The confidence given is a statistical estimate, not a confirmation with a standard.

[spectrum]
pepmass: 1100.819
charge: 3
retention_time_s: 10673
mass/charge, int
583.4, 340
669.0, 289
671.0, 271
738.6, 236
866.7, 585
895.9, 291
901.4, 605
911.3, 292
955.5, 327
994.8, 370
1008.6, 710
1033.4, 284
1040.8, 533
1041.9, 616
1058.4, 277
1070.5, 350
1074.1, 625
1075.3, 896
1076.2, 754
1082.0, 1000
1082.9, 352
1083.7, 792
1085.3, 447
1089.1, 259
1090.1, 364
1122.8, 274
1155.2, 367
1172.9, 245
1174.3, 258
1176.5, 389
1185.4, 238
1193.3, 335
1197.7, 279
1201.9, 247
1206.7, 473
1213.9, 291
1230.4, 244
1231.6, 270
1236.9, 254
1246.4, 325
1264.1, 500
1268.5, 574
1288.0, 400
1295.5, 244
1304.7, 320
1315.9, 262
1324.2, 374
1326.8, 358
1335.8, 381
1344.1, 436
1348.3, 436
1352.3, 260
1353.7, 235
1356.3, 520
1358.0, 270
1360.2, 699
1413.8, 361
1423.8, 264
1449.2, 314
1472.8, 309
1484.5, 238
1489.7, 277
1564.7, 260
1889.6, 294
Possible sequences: {"QGYQLAEDGHTC(+71.04)TDIDEC(+57.02)AQGAGILC(+57.02)TFR": "very low, 30%", "something unlisted": "moderate, 70%"}
Peak assignments: y4 583.4, y7 866.7, y9 994.8, y10 1122.8, y12 1353.7, y24(2+) 1356.3, y28(3+) 1058.4, b13(2+) 738.6, b19(2+) 1090.1, b23(2+) 1246.4

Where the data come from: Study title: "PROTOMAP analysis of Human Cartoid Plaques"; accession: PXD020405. Material from Homo sapiens was analysed. 100 µg protein extract separated on 10% SDS-PAGE; each lane cut into 22 bands, in-gel trypsin digestion; label-free LC-MS/MS on LTQ or LTQ Orbitrap Velos. Experimental condition: material: carotid atherosclerotic plaque tissue; clinical group: carotid atherosclerosis; method: SDS-PAGE in-gel tryptic digest, label-free LC-MS/MS; fraction: gel band 2. The peptides come from proteins digested with trypsin. The data were collected using CID fragmentation. Fragments were measured at unit resolution, so match them within 0.5 m/z.